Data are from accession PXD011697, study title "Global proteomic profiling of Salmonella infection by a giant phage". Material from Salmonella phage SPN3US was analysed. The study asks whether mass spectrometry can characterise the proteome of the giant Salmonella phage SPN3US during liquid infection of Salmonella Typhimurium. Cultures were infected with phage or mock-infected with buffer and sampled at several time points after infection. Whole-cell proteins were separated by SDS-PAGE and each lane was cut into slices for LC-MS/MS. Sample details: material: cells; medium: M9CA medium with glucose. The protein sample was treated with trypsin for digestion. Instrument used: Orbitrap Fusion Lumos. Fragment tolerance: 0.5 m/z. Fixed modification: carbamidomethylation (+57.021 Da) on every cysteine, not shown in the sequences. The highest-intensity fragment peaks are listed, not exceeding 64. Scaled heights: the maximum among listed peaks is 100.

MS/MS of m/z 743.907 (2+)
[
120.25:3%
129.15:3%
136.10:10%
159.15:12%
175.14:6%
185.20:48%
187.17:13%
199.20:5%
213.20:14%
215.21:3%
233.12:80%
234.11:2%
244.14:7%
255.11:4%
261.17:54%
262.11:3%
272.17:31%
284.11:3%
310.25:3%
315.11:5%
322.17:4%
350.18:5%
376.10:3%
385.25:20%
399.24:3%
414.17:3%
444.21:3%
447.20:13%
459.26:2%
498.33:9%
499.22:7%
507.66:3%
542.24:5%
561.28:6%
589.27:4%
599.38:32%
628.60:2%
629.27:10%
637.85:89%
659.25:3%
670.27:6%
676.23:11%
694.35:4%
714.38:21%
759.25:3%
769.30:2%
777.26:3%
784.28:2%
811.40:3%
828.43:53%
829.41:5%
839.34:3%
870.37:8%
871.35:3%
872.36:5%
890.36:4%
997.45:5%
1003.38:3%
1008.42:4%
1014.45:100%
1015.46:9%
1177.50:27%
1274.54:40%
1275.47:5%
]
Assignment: VIPYWNDTILPR, probability 99%
Modified residues: none; Share of listed intensity explained: 66%; Bonds covered: 11 of 11; Neutral mass: 1485.799 Da
Ions assigned: 136.10 Imm-Y | 159.15 Imm-W | 175.14 y1 | 185.20 a2 | 213.20 b2 | 255.11 y2-NH3 | 272.17 y2 | 310.25 b3 | 385.25 y3 | 498.33 y4 | 589.27 y9++ | 599.38 y5 | 629.27 y10-H2O++ or y10-NH3++ | 637.85 y10++ | 659.25 b5 | 694.35 y11++ | 714.38 y6 | 811.40 y7-NH3 | 828.43 y7 | 829.41 y7 isotope | 870.37 b7-H2O | 997.45 y8-NH3 | 1014.45 y8 | 1015.46 y8 isotope | 1177.50 y9 | 1274.54 y10 | 1275.47 y10 isotope